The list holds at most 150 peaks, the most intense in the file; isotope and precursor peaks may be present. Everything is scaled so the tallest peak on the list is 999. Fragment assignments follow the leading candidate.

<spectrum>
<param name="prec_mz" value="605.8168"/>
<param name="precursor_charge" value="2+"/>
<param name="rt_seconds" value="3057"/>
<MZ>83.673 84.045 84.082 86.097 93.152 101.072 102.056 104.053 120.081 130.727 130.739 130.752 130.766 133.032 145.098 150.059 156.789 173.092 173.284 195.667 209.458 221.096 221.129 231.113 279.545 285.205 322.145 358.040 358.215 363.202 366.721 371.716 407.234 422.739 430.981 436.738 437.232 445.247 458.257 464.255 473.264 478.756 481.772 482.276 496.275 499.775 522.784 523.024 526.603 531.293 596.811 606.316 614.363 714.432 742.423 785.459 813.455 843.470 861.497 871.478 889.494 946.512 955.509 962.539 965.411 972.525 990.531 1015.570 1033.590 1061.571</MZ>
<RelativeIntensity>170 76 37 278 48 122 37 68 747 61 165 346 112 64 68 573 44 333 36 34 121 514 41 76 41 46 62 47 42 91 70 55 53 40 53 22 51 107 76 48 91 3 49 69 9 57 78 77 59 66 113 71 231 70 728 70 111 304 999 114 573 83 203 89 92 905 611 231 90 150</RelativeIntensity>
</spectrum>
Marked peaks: 150.059 is y1, 221.096 is y2, 322.145 is y3, 285.205 is b2, 614.363 is b5, 742.423 is b6, 371.716 is b6 2+, 889.494 is b7, 445.247 is b7 2+, 990.531 is b8, 1061.571 is b9, 531.293 is b9 2+, 363.202 is b6-NH3 2+, 871.478 is b7-H2O, 436.738 is b7-NH3 2+, 972.525 is b8-H2O, 522.784 is b9-NH3 2+, 714.432 is a6, 861.497 is a7, 962.539 is a8, 596.811 is p-H2O 2+, 145.098 is TA-CO internal, 173.092 is TA internal, 84.045 is Imm-E-H2O, 84.082 is Imm-K-NH3, 86.097 is Imm-L/I, 101.072 is Imm-Q, 102.056 is Imm-E, 104.053 is Imm-M, 120.081 is Imm-F
What it could be:
#1 KRISEQFTAM (99%)
Modifications: none | Calculated monoisotopic mass: 1209.6176 Da | Mass error: +1.2 ppm | Bonds covered: 6 of 9 | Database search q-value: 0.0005 | Measured neutral mass: 1209.619 Da

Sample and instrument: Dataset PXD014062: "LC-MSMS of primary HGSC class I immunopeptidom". The sample material stems from Homo sapiens. Sample conditions: material: ovarian tumor tissue; clinical group: high-grade serous ovarian carcinoma; extract: MHC class I immunoprecipitated peptides (W6/32). Take into account that no protease digestion was applied to these peptides. Spectra were acquired on Q Exactive HF.